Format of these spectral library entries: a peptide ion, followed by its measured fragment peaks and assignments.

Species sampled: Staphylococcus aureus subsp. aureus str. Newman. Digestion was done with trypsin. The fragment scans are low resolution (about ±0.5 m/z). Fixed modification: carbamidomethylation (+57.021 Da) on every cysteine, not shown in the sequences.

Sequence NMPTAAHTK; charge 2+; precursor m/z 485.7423
725.5  999 y7
476.6  307 p-H2O 2+
363.2  271 y7 2+
477.3  150
467.4  147
468.4  134
218.0  120
246.0  119 b2
170.0  84
428.9  50 y8 2+
441.4  34
707.5  33 y7-H2O
469.2  30
456.4  27 y4
627.4  25
354.3  25 y7-H2O 2+
628.5  22
723.4  19 b7
730.6  18
153.1  17
617.5  16
602.9  14
355.2  13
824.5  11 b8
Match probability: 99%